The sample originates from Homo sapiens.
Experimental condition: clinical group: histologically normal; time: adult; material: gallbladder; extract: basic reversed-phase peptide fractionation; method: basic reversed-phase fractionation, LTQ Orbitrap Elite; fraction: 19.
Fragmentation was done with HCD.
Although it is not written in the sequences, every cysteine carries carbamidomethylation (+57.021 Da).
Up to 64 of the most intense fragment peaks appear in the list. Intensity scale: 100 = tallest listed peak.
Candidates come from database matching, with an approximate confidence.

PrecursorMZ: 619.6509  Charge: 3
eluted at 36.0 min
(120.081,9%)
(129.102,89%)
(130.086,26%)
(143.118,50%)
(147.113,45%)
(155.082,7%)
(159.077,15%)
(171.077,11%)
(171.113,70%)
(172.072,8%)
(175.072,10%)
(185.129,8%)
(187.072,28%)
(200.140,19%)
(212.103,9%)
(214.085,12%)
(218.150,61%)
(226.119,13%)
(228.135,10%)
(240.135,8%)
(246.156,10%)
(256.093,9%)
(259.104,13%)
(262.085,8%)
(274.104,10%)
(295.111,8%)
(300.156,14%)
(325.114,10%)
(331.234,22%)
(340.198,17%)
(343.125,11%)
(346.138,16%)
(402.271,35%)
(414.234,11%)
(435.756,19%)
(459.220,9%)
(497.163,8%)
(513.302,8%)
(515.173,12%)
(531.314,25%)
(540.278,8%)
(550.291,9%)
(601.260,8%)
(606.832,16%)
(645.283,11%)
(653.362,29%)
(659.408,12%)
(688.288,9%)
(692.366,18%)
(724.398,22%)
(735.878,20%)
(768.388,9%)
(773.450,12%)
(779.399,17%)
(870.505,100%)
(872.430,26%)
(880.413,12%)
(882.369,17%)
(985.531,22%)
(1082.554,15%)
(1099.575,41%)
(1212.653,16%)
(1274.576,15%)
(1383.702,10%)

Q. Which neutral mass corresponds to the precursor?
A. Taking the proton mass 1.00728 off the m/z and then multiplying by 3 gives 1855.931 Da.

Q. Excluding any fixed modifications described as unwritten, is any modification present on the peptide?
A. Modifications to report: none.

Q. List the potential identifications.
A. IGESSGNLNDPNKEALAK (very strong, 99%)

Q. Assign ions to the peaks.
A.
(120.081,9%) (?)
(129.102,89%) (y1-H2O)
(130.086,26%) (y1-NH3)
(143.118,50%) (a2)
(147.113,45%) (y1)
(155.082,7%) (?)
(159.077,15%) (internal GE-CO)
(171.077,11%) (?)
(171.113,70%) (b2)
(172.072,8%) (internal GN)
(175.072,10%) (internal SS)
(185.129,8%) (internal AL)
(187.072,28%) (internal GE)
(200.140,19%) (y2-H2O)
(212.103,9%) (internal PN)
(214.085,12%) (?)
(218.150,61%) (y2)
(226.119,13%) (?)
(228.135,10%) (internal NL)
(240.135,8%) (?)
(246.156,10%) (?)
(256.093,9%) (internal GES-H2O)
(259.104,13%) (internal SGN)
(262.085,8%) (?)
(274.104,10%) (internal GES)
(295.111,8%) (?)
(300.156,14%) (b3)
(325.114,10%) (?)
(331.234,22%) (y3)
(340.198,17%) (internal PNK)
(343.125,11%) (?)
(346.138,16%) (internal SSGN)
(402.271,35%) (y4)
(414.234,11%) (?)
(435.756,19%) (y8++)
(459.220,9%) (?)
(497.163,8%) (?)
(513.302,8%) (y5-H2O)
(515.173,12%) (?)
(531.314,25%) (y5)
(540.278,8%) (internal PNKEA)
(550.291,9%) (y10++)
(601.260,8%) (?)
(606.832,16%) (y11++)
(645.283,11%) (b7)
(653.362,29%) (internal PNKEAL)
(659.408,12%) (y6)
(688.288,9%) (?)
(692.366,18%) (y13++)
(724.398,22%) (?)
(735.878,20%) (y14++)
(768.388,9%) (?)
(773.450,12%) (y7)
(779.399,17%) (y15++)
(870.505,100%) (y8)
(872.430,26%) (y17++)
(880.413,12%) (?)
(882.369,17%) (?)
(985.531,22%) (y9)
(1082.554,15%) (y10-NH3)
(1099.575,41%) (y10)
(1212.653,16%) (y11)
(1274.576,15%) (?)
(1383.702,10%) (?)

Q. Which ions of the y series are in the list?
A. y1, y2, y3, y4, y5, y6, y7, y8, y9, y10, y11, y13, y14, y15 and y17.

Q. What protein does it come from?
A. Ras GTPase-activating-like protein IQGAP1 (IQGAP1, P46940), residues 1341 to 1358.

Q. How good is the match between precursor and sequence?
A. The expected m/z is 619.6498, making the error +1.8 ppm.

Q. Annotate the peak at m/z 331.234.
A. It is y3 at m/z 331.234: the last 3 residues (LAK), charge 1+.